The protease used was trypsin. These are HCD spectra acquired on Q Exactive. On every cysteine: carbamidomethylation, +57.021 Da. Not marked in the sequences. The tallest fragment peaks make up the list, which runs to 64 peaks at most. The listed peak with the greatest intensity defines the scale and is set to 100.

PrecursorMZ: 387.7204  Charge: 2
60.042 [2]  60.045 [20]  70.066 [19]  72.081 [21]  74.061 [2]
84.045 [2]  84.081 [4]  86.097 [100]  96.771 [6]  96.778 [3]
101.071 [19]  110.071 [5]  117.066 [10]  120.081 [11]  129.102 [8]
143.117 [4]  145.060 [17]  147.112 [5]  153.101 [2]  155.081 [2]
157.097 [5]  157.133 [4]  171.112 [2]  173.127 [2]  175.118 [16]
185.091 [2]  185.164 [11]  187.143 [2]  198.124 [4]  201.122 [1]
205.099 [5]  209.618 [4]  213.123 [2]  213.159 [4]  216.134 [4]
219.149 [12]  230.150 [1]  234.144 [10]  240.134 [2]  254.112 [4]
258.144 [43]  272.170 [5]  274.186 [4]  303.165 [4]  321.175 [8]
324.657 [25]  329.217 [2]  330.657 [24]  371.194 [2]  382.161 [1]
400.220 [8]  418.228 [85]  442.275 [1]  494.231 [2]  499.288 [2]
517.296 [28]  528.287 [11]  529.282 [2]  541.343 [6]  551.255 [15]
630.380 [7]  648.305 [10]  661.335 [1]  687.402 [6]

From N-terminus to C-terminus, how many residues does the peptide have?
Its length is 8 residues.

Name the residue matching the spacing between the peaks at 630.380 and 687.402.
Gap of 57.022 observed, consistent with residue mass 57.021 for glycine (G).

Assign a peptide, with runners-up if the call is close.
SGLVPSSK (prob. 0.99)

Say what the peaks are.
60.045 [a1], 70.066 [P immonium], 72.081 [V immonium], 84.081 [K-NH3 immonium], 86.097 [L/I immonium], 117.066 [a2], 129.102 [y1-H2O], 143.117 [internal-GL-CO], 145.060 [b2], 147.112 [y1], 157.097 [internal-PS-CO], 171.112 [internal-GL], 185.091 [internal-PS], 185.164 [internal-LV-CO], 209.618 [y4 2+], 213.159 [internal-LV], 216.134 [y2-H2O], 230.150 [a3], 234.144 [y2], 240.134 [b3-H2O], 258.144 [b3], 303.165 [y3-H2O], 321.175 [y3], 371.194 [internal-VPSS], 400.220 [y4-H2O], 418.228 [y4], 499.288 [y5-H2O], 517.296 [y5], 630.380 [y6], 687.402 [y7]

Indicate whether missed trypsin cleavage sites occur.
None present.